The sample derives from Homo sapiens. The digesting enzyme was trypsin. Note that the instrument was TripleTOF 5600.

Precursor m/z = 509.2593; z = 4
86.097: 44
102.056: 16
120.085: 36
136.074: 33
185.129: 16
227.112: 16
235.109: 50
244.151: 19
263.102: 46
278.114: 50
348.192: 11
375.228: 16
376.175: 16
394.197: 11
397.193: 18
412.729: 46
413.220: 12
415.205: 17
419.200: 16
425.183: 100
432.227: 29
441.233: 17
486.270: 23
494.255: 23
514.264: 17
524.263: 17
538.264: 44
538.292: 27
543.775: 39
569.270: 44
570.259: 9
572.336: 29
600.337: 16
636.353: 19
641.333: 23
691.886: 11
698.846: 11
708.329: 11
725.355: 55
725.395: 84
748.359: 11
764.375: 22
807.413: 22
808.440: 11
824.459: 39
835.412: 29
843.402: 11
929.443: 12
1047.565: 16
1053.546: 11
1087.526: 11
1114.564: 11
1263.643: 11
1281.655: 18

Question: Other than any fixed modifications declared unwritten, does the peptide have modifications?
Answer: None to report.

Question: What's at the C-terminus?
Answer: R, arginine.

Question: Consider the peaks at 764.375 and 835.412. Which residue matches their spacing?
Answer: A difference of 71.037 is observed; it matches alanine (A), residue mass 71.037.

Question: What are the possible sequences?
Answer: YNFLPEALDFVGVHQER (99%)

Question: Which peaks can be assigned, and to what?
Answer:
m/z 86.097: Imm-L/I
m/z 102.056: Imm-E
m/z 136.074: Imm-Y
m/z 185.129: int. AL
m/z 235.109: int. DF-CO
m/z 263.102: int. DF
m/z 278.114: b2
m/z 397.193: a3
m/z 412.729: y7++
m/z 425.183: b3
m/z 432.227: y3
m/z 538.264: b4
m/z 543.775: y9++
m/z 569.270: y4
m/z 708.329: y6-NH3
m/z 725.355: y6
m/z 764.375: b6
m/z 807.413: y7-NH3
m/z 835.412: b7